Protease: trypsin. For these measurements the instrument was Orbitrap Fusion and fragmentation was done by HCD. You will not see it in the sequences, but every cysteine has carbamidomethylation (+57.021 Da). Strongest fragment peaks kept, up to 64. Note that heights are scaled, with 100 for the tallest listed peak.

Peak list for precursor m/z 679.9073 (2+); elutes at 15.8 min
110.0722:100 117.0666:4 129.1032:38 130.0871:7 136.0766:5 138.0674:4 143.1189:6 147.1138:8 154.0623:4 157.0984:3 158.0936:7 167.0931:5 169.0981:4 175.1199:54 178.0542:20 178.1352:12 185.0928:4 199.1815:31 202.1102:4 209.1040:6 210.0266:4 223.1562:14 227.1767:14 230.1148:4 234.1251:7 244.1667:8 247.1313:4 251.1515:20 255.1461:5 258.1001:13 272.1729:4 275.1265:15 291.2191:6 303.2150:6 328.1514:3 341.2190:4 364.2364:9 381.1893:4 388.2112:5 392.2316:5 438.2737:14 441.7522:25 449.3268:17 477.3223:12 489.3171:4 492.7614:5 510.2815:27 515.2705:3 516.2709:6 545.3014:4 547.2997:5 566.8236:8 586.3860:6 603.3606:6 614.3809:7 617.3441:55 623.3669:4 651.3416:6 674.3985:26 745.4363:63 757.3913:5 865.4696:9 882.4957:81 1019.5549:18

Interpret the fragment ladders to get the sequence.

Precursor m/z = 679.9073, charge = 2+, neutral mass = 1357.800 Da.

y series, C-terminal residue first, counted from water plus a proton (19.018):
y1 175.1199: +156.1021 = R
y2 303.2150: +128.0951 = K
y4 489.3171: +186.1021 = possibly S + V
y5 603.3606: +114.0435 = N
y6 674.3985: +71.0379 = A
y7 745.4363: +71.0378 = A
y8 882.4957: +137.0594 = H
y9 1019.5549: +137.0592 = H
Remainder from the last y ion to MH+: 339.25 = a gap of unknown composition

b-ion ladder, read starting at the N-terminus, from a single proton (1.007):
b2 227.1767: +226.1694 = perhaps L/I + L/I
b4 477.3223: +250.1456 = possibly H + L/I
b5 614.3809: +137.0586 = H

Across the two ladders, b 227.1767 to the complement of y 1019.5549: 113.08 = L/I

Partial sequence: {226.1694}LHHAAN{186.1021}KR. Any L could be I.

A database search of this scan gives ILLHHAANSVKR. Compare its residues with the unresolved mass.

IL weighs 226.168, for the gap of 226.1694.
SV weighs 186.100, for the gap of 186.1021.
Its calculated mass is 1357.794 Da, and the precursor gives 1357.800.

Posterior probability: 99%
Ions assigned: 110.07: immonium H, 882.50: y8, 745.44: y7, 175.12: y1, 199.18: a2, 510.28: y9^2, 674.40: y6, 441.75: y8^2, 251.15: internal-LH, 1019.55: y9, 449.33: a4, 275.13: internal-HH, 227.18: b2, 223.16: internal-LH-CO, 477.32: b4, 865.47: y8-NH3, 364.24: internal-LLH, 566.82: y10^2, 158.09: y1-NH3, 614.38: b5, 586.39: a5, 209.10: internal-HA, 303.22: y2, 603.36: y5, 388.21: internal-LHH, 247.13: internal-HH-CO, 623.37: y11^2, 489.32: y4